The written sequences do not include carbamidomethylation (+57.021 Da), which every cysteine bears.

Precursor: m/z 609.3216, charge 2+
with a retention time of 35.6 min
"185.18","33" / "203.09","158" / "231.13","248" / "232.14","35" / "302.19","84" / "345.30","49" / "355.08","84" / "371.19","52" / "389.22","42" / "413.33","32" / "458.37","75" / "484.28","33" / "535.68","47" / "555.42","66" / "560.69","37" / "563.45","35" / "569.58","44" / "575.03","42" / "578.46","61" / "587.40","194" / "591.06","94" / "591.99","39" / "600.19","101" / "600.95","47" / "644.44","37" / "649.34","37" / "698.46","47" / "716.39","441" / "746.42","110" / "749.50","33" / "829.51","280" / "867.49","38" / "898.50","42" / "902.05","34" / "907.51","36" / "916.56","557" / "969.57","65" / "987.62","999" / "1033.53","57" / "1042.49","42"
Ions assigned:
345.30,y3
458.37,y4
587.40,y5
716.39,y6
829.51,y7
916.56,y8
987.62,y9
231.13,b2
302.19,b3
389.22,b4
698.46,y6-H2O
898.50,y8-H2O
371.19,b4-H2O
484.28,b5-H2O
203.09,a2
600.19,p-H2O++
Possible identities:
1) TEASLEELLGR - 0.99
Molecular formula: C51H88N14O20
Calculated mass: 1216.6299 Da
Error: -1.1 ppm
Matched intensity: 74%
Bonds covered: 7 of 10
Residues the ladder does not order: T1-E2, L9-R11

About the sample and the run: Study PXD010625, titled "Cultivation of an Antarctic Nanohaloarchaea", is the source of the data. Proteins were cut into peptides with trypsin. The peptides were measured on Orbitrap Fusion Lumos. Fragment tolerance: 0.5 m/z.